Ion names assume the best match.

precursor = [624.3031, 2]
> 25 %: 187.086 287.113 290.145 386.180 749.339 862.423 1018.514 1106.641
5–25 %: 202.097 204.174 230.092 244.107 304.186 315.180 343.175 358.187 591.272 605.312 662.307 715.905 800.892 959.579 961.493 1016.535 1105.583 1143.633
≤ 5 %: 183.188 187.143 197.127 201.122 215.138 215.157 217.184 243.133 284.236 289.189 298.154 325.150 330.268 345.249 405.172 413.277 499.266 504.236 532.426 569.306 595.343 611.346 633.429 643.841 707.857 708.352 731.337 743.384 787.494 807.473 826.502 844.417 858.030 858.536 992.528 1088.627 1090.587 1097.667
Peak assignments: y2 at 290.145, y3 at 405.172, y4 at 504.236, y5 at 591.272, y6 at 662.307, y7 at 749.339, y8 at 862.423, y9 at 961.493, y10 at 1018.514, b1 at 230.092, b2 at 287.113, b3 at 386.180, b4 at 499.266, y7-H2O at 731.337, y8-H2O at 844.417, a1 at 202.097, a3 at 358.187, int IS at 201.122
Proposed peptide: (+43.01)-WGVISASVDDR (99%)
Modified residues: carbamylation on the N-terminus
Elemental formula: C53H82N16O19
Mass error: -2.1 ppm
Explained intensity: 59%
Species: Homo sapiens
Order not fixed by the main ion series: D10-R11

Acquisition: The sample was prepared from Homo sapiens. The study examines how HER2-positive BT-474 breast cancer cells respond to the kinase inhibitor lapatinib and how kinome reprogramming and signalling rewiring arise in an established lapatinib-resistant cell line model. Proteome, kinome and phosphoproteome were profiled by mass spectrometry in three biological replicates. Recorded for this sample: strain: BT-474; material: cultured breast cancer cells; extract: full proteome, hydrophilic strong anion exchange fractionation; fraction: 15. Protease used: trypsin. Fragmentation = HCD.